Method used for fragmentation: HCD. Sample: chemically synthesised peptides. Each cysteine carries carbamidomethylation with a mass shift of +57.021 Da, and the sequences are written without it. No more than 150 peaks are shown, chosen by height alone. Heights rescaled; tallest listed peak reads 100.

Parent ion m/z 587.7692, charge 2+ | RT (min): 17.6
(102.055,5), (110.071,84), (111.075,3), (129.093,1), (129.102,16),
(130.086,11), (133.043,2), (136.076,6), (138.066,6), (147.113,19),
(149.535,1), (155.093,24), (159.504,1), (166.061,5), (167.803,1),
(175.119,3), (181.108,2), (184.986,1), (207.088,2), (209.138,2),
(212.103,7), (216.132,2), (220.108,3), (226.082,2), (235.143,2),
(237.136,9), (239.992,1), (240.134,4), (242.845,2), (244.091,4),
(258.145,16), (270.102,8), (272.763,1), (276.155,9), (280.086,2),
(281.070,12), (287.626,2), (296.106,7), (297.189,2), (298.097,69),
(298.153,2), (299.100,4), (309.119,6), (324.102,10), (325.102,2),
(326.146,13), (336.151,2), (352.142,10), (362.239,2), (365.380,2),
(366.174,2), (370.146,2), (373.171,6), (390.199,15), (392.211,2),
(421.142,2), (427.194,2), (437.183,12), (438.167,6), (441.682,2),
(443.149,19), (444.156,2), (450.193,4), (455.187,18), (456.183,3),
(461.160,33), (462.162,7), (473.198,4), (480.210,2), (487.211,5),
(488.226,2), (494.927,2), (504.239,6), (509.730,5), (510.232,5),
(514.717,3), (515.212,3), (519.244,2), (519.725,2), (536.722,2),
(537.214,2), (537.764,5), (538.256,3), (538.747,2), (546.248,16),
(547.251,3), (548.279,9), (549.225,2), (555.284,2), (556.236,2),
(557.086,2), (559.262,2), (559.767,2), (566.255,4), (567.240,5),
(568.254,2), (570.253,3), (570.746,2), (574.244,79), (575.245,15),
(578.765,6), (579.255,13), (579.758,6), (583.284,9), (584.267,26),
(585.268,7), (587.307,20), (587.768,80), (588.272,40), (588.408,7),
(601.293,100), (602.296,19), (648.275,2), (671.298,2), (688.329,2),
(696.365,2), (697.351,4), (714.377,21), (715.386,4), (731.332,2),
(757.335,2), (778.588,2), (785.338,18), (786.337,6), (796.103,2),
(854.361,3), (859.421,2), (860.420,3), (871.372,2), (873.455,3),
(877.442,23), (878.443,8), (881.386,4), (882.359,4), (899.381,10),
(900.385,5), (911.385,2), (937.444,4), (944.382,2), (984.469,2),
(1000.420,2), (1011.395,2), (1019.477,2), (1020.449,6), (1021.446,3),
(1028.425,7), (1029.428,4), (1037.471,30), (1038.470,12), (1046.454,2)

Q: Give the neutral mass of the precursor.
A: It comes to 1173.524 Da, via (m/z − 1.00728) × 2.

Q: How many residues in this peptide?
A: Length: 9 residues.

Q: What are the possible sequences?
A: HCYLPNNEK
Chance of being right: 0.99
Next best: none

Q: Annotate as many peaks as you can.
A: 147.113 y1, 276.155 y2, 390.199 y3, 504.239 y4, 601.293 y5, 714.377 y6, 877.442 y7, 1037.471 y8, 519.244 y8++, 298.097 b2, 461.160 b3, 574.244 b4, 287.626 b4++, 671.298 b5, 336.151 b5++, 785.338 b6, 899.381 b7, 450.193 b7++, 1028.425 b8, 514.717 b8++, 129.102 y1-H2O, 130.086 y1-NH3, 258.145 y2-H2O, 373.171 y3-NH3, 487.211 y4-NH3, 583.284 y5-H2O, 584.267 y5-NH3, 696.365 y6-H2O, 697.351 y6-NH3, 860.420 y7-NH3, 1020.449 y8-NH3, 280.086 b2-H2O, 443.149 b3-H2O, 556.236 b4-H2O, 882.359 b7-NH3, 441.682 b7-NH3++, 1011.395 b8-NH3, 270.102 a2, 546.248 a4, 578.765 precursor-H2O++, 579.255 precursor-NH3++, 587.768 precursor++, 212.103 PN internal, 226.082 NE-H2O internal, 244.091 NE internal, 296.106 CY-CO internal, 324.102 CY internal, 326.146 PNN internal, 437.183 CYL internal, 455.187 PNNE internal, 102.055 immonium E, 110.071 immonium H, 133.043 immonium C(cam), 136.076 immonium Y, 111.075 immonium H M+1, 299.100 b2 M+1, 325.102 CY internal M+1, 444.156 b3-H2O M+1, 462.162 b3 M+1, 547.251 a4 M+1, 575.245 b4 M+1, 579.758 precursor-NH3++ M+1, 585.268 y5-NH3 M+1, 588.272 precursor++ M+1, 602.296 y5 M+1, 715.386 y6 M+1, 786.337 b6 M+1, 878.443 y7 M+1, 900.385 b7 M+1, 1021.446 y8-NH3 M+1, 1029.428 b8 M+1, 1038.470 y8 M+1

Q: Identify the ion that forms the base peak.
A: Ion y5 is the peak at m/z 601.293: the last 5 residues (PNNEK), charge 1+.